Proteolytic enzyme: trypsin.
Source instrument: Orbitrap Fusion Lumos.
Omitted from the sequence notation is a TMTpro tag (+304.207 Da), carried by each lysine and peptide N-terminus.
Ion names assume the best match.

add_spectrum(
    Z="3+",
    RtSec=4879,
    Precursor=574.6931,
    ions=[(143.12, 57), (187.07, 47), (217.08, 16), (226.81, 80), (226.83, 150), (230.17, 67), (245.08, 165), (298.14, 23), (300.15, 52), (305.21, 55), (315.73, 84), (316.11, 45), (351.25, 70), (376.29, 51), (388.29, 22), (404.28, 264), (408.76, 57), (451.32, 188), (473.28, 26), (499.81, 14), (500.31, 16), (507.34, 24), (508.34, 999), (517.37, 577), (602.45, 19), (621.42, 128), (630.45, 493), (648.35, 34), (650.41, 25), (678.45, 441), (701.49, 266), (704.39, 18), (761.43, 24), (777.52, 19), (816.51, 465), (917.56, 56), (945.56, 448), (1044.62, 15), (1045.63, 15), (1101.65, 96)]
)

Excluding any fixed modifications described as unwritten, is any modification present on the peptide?
Modifications to report: none.

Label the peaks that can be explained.
451.32 y1 +K, 508.34 y2 +G, 621.42 y3 +L, 678.45 y4 +G, 777.52 y5 +V, 404.28 b1 +V, 517.37 b2 +L, 630.45 b3 +L, 701.49 b4 +A, 816.51 b5 +D, 945.56 b6 +E, 1044.62 b7 +V, 1101.65 b8 +G, 376.29 a1, 602.45 a3, 917.56 a6, 187.07 int(AD), 217.08 int(DE-CO), 245.08 int(DE), 300.15 int(LAD), 316.11 int(ADE), 305.21 tag ion, 1045.63 b7 iso1

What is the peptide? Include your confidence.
{"VLLADEVGLGK": "very likely"}